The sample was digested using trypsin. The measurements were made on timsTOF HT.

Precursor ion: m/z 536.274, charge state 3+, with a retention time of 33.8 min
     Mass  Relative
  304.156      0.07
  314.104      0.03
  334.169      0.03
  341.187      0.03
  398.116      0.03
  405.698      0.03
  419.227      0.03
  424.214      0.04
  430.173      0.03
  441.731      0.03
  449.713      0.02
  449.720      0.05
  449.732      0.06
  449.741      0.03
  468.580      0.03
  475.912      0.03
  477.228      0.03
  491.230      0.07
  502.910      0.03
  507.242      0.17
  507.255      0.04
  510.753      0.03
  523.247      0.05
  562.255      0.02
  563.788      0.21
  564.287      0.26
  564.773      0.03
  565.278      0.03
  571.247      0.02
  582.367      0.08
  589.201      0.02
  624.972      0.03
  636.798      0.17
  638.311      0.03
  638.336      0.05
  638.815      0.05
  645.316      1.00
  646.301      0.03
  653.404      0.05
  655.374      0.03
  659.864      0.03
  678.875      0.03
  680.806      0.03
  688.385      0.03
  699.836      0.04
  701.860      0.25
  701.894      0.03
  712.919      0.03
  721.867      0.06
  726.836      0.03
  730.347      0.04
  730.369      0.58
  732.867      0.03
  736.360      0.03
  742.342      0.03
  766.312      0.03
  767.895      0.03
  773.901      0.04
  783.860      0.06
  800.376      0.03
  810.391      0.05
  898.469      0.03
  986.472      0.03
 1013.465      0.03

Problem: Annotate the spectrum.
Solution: 304.16 y2 +ER, 449.73 y7++, 1013.47 y8 +D, 507.24 y8++, 563.79 y9++ +I, 645.32 y10++ +Y, 701.86 y11++ +I, 730.37 y12++ +G, 810.39 y6-NH3, 405.70 y6-NH3++, 636.80 y10-NH3++, 721.87 y12-NH3++, 564.29 y9++ isotope

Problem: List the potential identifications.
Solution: FGIYIDAHTREER [0.99]

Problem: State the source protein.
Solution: Response regulator (NEF87_001210, A0ABY6HN35), residues 95 to 107.